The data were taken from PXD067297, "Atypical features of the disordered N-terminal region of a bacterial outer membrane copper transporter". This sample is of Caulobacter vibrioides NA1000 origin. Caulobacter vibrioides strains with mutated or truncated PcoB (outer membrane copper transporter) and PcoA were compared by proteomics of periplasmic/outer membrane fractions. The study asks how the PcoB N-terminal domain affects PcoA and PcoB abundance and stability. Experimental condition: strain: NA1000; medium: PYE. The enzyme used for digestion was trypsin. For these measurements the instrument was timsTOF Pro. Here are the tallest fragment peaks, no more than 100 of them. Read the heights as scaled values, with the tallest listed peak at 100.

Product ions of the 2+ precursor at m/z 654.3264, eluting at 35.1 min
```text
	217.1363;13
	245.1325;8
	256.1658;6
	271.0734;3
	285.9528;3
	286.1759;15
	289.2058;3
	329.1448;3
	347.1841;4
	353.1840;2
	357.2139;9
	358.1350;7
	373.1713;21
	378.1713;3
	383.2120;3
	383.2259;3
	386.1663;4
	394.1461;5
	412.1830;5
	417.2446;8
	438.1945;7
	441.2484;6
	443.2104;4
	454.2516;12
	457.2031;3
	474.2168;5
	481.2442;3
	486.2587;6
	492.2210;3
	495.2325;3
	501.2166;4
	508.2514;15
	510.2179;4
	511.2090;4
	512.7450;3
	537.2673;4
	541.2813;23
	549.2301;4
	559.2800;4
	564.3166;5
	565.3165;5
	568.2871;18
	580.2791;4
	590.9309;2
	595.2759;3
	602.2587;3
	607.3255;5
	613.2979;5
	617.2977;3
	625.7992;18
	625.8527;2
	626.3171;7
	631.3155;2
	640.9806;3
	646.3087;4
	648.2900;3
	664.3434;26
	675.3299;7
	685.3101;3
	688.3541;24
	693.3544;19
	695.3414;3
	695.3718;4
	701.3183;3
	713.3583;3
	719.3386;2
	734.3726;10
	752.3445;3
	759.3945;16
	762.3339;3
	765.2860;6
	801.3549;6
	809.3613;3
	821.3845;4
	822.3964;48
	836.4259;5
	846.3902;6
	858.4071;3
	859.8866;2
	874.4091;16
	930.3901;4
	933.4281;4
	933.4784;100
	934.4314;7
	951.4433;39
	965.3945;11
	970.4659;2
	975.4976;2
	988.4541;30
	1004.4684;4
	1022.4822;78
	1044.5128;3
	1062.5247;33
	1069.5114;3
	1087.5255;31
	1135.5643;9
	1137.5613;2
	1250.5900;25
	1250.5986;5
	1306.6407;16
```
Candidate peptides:
1. TAIAEEEFELR	firm, 99%
Chemical formula: C57H90N14O21
Precursor error: -1.7 ppm
Bond coverage: 7 of 10
Taxon: Caulobacter vibrioides
Precursor neutral mass: 1306.638 Da
Order not shown by the fragments: T1-A2, E9-R11
Fragment ions:
256.1658  int(AIA)
286.1759  b3
347.1841  y5²⁺
357.2139  b4
417.2446  y3
486.2587  b5
559.2800  y9-H2O²⁺
564.3166  y4
568.2871  y9²⁺
693.3544  y5
822.3964  y6
933.4281  y7-H2O
934.4314  y7-NH3
951.4433  y7
1004.4684  y8-H2O
1022.4822  y8
1135.5643  y9